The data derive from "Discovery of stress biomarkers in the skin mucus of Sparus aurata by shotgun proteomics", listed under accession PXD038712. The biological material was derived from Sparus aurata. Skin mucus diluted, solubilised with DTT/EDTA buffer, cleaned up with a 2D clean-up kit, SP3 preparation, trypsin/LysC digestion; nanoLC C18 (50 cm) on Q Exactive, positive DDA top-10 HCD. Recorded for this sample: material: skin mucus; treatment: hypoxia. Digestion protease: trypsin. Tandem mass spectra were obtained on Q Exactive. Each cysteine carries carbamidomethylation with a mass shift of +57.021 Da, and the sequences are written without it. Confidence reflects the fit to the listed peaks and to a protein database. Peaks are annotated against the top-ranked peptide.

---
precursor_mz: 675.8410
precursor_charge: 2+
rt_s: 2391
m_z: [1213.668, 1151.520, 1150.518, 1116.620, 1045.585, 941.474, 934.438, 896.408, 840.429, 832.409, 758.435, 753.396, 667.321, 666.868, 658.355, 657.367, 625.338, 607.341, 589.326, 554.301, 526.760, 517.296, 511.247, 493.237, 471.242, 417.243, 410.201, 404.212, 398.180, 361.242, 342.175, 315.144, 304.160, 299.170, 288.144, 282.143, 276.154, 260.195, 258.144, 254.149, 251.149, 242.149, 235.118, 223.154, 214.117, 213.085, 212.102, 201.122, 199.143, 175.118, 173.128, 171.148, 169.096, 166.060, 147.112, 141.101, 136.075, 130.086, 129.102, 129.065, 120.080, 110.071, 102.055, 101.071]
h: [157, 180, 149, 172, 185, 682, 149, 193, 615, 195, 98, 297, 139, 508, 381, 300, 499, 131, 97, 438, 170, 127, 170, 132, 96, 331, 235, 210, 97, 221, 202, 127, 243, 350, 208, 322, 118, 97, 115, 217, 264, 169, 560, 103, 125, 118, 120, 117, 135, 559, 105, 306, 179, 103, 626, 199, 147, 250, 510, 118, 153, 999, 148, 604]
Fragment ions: 175.118 y1 +R, 304.160 y2 +E, 417.243 y3 +L, 554.301 y4 +H, 625.338 y5 +A, 753.396 y6 +Q, 840.429 y7 +S, 941.474 y8 +T, 471.242 y8²⁺, 282.143 b3 +[Gln->pyro-Glu]-QGL, 410.201 b4 +Q, 511.247 b5 +T, 934.438 b9, 526.760 y9-NH3²⁺, 493.237 b5-H2O, 254.149 a3, 667.321 parent-NH3²⁺, 299.170 internal-GLQ, 101.071 imm. Q, 102.055 imm. E, 110.071 imm. H
Sequence: [Gln->pyro-Glu]-QGLQTSQAHLER 99%
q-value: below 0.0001
From protein: GTPase-activating protein and VPS9 domain-containing protein 1 (GAPVD1, A0A671UMW0)
Taxon: Sparus aurata
Looks chimeric with: HPASTVQILGAEK (2+), giving 147.112 y1, 235.118 b2, 276.154 y2, 404.212 y4, 517.296 y5, 758.435 y7, 1045.585 y10, 1116.620 y11, 1213.668 y12